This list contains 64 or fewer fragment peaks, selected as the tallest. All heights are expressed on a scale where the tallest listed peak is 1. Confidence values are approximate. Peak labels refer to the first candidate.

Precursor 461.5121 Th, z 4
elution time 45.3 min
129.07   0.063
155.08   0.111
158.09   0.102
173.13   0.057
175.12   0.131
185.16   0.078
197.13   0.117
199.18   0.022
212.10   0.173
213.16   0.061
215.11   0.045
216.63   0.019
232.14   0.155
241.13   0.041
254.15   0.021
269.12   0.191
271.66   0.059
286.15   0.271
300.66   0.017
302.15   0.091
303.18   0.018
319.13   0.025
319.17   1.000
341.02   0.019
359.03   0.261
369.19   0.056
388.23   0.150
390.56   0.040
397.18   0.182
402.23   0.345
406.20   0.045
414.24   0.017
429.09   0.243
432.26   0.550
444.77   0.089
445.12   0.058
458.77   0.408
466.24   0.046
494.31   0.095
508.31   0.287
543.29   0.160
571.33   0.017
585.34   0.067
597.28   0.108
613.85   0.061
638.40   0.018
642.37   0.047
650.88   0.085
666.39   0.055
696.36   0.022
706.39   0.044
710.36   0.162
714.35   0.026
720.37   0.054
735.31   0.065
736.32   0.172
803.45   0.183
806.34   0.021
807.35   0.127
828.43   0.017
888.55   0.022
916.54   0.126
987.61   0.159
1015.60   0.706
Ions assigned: y3 319.17 | b9 1015.60 | y4 432.26 | b8 2+ 458.77 | b7 2+ 402.23 | b9 2+ 508.31 | internal PGGG 269.12 | b7 803.45 | internal PGGGQ 397.18 | internal PGG 212.10 | y5-NH3 543.29 | a9 987.61 | y2 232.14 | y1 175.12 | b8 916.54 | internal VP 197.13 | internal PG 155.08 | y1-NH3 158.09 | y3-NH3 302.15 | b11 2+ 585.34 | b12 2+ 613.85 | y5-H2O 2+ 271.66 | b6 666.39 | b13 2+ 642.37 | y2-NH3 215.11 | y9-NH3 2+ 406.20 | b14 2+ 706.39 | b11 3+ 390.56 | y8-NH3 714.35 | internal VPG 254.15 | y4 2+ 216.63 | a6 638.40 | y6-NH3 2+ 300.66 | y4-H2O 414.24 | y9 828.43
Assignment: LGIRPEHLVPGGGQISGR (prob. 99%)
Calculated monoisotopic mass: 1842.0224 Da
Bonds covered: 11 of 17
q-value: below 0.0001
Protein: Carbohydrate ABC transporter ATP-binding protein, CUT1 family (Pden_2469, A1B4W2)
Protein's organism: Paracoccus denitrificans
Neutral mass: 1842.019 Da
Residues the ladder does not order: L1-E6, P10-G11
Further peaks fit a co-eluting peptide: VLIMYAGR, charge 2, m/z 461.76; its peaks: b2 213.16 | y3 303.18 | y4 466.24 | y5 597.28 | y6 710.36

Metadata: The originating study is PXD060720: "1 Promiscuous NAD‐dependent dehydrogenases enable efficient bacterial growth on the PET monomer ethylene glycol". Taxon: Paracoccus denitrificans SD1. Sample details: material: cells. Cleavage enzyme: trypsin. Mass spectrometer: Orbitrap Exploris 480. Fragmentation method: HCD.